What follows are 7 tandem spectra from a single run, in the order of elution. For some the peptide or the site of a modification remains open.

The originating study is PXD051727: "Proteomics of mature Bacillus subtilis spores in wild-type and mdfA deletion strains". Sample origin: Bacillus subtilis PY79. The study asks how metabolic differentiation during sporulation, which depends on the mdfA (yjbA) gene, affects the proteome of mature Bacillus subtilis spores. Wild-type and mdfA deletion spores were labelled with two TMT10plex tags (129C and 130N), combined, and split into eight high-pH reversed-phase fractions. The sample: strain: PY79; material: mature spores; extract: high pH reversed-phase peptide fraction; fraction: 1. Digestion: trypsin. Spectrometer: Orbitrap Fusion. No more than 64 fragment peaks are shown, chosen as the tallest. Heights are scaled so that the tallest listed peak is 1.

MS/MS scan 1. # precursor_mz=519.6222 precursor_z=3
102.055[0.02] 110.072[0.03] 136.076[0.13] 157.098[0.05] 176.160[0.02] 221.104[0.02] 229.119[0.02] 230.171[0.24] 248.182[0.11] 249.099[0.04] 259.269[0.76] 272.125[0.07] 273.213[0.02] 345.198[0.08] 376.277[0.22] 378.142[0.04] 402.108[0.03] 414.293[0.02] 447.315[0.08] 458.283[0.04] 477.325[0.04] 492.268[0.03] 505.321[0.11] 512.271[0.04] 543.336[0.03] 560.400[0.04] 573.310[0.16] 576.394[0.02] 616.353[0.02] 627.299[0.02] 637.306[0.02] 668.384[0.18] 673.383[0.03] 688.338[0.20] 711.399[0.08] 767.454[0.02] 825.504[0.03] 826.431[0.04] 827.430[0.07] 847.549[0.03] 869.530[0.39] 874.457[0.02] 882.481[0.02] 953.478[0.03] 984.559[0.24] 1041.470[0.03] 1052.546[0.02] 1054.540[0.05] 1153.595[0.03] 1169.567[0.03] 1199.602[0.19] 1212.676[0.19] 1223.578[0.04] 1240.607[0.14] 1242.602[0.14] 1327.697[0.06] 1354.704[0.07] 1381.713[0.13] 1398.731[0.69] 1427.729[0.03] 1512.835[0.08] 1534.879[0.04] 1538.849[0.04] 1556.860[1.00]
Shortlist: no confident match

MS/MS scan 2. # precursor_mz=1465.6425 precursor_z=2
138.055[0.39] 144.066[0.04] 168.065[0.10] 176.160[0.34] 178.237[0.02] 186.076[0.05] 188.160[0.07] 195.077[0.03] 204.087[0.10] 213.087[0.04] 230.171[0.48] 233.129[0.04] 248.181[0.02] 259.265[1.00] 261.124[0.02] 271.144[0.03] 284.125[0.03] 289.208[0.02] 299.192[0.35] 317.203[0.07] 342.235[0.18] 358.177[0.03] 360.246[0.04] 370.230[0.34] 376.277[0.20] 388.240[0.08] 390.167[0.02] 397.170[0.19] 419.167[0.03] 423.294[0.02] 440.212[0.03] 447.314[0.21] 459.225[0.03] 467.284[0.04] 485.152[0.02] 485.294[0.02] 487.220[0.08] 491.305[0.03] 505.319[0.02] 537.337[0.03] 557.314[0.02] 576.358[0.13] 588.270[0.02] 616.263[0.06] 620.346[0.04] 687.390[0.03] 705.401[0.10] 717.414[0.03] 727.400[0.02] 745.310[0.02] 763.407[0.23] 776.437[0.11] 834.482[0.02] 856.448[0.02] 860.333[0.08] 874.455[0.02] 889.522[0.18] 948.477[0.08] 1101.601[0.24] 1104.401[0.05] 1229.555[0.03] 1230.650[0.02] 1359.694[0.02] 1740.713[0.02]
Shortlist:
#1 (tmt)-S(ph)APPYEEEDEDEEPDLAEEAK(tmt) (prob. 99%)
Peaks accounted for: y1 (376.277), y2 (447.314), y3 (576.358), y4 (705.401), y5 (776.437), y6 (889.522), y8 (1101.601), y9 (1230.650), y10 (1359.694), b1 (397.170), y4-H2O (687.390), b2-H3PO4 (370.230), b3-H3PO4 (467.284), b5-H3PO4 (727.400), b6-H3PO4 (856.448), b9-H3PO4 (1229.555), a2 (440.212), internal PPY (358.177), internal PYE (390.167), internal PPYE (487.220), internal PPYEE (616.263), internal PPYEEE (745.310), tag ion (230.171)

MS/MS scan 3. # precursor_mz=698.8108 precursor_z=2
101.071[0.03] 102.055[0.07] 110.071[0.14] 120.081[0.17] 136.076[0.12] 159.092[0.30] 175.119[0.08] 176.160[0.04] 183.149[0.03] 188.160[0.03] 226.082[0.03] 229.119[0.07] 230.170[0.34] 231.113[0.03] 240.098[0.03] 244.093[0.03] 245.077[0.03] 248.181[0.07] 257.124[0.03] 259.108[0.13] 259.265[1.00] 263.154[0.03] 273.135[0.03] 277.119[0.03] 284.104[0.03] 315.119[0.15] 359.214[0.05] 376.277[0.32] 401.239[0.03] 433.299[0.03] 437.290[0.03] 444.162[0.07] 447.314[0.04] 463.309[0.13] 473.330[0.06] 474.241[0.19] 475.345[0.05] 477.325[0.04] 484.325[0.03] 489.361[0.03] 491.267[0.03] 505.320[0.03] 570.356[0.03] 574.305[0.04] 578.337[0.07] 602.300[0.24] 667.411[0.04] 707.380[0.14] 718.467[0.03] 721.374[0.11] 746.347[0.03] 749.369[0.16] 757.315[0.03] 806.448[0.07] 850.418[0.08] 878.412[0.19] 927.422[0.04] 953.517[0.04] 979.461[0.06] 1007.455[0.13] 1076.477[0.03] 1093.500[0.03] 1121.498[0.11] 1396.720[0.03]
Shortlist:
#1 (tmt)-EDQFEENWA (prob. 80%)
Peaks accounted for: b1 (359.214), b2 (474.241), b3 (602.300), b4 (749.369), b5 (878.412), b6 (1007.455), b7 (1121.498), a3 (574.305), a4 (721.374), a5 (850.418), a6 (979.461), a7 (1093.500), imm. Q (101.071), imm. E (102.055), imm. F (120.081), imm. W (159.092), tag ion (230.170)

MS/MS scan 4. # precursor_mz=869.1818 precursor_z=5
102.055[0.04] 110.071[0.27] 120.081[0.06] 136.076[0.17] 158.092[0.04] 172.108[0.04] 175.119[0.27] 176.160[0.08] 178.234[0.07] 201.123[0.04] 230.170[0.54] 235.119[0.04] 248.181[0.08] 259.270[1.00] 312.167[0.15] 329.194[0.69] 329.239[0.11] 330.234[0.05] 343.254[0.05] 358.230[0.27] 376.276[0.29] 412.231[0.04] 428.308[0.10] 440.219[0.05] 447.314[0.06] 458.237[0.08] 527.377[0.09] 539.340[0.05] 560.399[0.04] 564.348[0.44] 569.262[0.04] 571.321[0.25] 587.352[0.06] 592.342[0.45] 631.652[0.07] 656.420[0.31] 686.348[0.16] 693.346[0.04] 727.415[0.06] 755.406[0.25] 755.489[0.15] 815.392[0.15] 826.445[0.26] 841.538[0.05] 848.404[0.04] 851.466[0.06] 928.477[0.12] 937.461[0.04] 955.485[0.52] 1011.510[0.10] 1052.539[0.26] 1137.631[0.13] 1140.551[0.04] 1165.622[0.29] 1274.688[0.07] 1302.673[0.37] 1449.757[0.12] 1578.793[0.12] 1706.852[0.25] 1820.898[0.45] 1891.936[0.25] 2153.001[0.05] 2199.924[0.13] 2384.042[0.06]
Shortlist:
#1 (tmt)-QPHYAEPIHFEQNAMNVMDDNT(ph)MMEMLEDLEPGR (prob. 99%)
Peaks accounted for: y1 (175.119), y3 (329.194), y4 (458.237), y5 (571.321), y6 (686.348), y7 (815.392), y8 (928.477), b1 (358.230), b3 (592.342), b4 (755.406), b5 (826.445), b6 (955.485), b7 (1052.539), b8 (1165.622), b9 (1302.673), b10 (1449.757), b11 (1578.793), b12 (1706.852), b13 (1820.898), b14 (1891.936), y1-NH3 (158.092), y3-NH3 (312.167), a1 (330.234), a3 (564.348), a4 (727.415), a8 (1137.631), a9 (1274.688), internal PH (235.119), imm. E (102.055), imm. H (110.071), imm. F (120.081), imm. Y (136.076), tag ion (230.170)

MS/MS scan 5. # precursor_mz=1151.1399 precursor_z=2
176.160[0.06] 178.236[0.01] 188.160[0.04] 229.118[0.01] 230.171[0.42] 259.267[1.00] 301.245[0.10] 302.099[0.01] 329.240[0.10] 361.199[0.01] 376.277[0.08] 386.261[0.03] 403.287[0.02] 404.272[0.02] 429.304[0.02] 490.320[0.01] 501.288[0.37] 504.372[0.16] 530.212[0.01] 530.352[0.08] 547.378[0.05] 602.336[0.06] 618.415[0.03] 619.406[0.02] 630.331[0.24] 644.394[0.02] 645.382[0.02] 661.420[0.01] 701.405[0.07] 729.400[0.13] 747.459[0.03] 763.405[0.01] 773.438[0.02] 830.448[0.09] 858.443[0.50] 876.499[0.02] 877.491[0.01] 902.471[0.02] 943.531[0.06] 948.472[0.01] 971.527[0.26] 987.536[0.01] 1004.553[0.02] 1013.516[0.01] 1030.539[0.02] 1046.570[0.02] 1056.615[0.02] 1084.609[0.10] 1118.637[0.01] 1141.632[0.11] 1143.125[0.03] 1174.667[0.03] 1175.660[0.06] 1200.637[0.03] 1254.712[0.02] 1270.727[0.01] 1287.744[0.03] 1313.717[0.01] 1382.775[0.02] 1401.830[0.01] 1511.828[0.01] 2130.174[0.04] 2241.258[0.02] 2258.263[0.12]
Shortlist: no confident match

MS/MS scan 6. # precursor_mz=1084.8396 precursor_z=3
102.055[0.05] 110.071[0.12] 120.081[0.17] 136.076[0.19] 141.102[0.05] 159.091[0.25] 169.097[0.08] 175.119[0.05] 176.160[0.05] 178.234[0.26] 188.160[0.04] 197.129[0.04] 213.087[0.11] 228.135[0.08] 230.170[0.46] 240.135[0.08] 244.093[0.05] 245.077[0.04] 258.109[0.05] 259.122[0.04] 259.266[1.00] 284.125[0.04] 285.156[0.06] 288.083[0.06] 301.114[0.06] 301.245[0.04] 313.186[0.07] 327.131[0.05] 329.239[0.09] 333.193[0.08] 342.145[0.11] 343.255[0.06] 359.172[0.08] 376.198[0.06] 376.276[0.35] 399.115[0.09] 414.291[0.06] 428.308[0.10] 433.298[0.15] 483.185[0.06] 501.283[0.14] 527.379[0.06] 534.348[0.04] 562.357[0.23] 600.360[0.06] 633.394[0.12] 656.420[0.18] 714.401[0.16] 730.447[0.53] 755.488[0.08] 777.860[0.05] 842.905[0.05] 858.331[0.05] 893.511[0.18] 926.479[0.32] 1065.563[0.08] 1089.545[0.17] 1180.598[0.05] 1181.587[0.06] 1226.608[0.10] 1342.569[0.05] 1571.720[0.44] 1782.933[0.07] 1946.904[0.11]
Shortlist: no confident match

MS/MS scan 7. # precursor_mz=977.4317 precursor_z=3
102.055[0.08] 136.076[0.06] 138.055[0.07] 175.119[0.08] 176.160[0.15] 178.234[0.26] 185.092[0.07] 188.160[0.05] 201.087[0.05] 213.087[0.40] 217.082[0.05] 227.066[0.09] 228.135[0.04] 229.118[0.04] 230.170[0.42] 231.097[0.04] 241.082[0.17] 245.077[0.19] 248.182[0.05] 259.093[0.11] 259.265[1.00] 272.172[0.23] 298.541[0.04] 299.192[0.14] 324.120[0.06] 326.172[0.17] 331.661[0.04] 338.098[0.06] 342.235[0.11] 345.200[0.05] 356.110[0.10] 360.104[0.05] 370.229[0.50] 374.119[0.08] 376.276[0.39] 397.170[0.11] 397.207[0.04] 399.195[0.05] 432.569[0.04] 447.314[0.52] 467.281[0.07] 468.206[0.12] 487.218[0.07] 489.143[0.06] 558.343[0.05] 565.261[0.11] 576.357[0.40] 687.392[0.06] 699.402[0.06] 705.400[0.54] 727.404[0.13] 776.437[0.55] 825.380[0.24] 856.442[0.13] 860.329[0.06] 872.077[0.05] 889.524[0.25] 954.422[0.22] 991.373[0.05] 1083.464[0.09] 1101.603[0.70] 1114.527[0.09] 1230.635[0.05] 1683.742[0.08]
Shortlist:
#1 (tmt)-S(ph)APPYEEEDEDEEPDLAEEAK(tmt) (prob. 99%)
Peaks accounted for: y1 (376.276), y2 (447.314), y3 (576.357), y4 (705.400), y5 (776.437), y6 (889.524), y8 (1101.603), y9 (1230.635), b1 (397.170), b2 (468.206), b3 (565.261), b5 (825.380), b6 (954.422), b7 (1083.464), y3-H2O (558.343), y4-H2O (687.392), b2-H3PO4 (370.229), b3-H3PO4 (467.281), b5-H3PO4 (727.404), b6-H3PO4 (856.442), b8-H3PO4 (1114.527), internal PD-CO (185.092), internal AE (201.087), internal PD (213.087), internal ED-CO (217.082), internal ED-H2O (227.066), internal DL (229.118), internal EE-CO (231.097), internal EE-H2O (241.082), internal ED (245.077), internal EE (259.093), internal PDL (326.172), internal EED-H2O (356.110), internal DED (360.104), internal EED (374.119), internal PDLA (397.207), internal PPYE (487.218), imm. E (102.055), imm. Y (136.076), tag ion (230.170)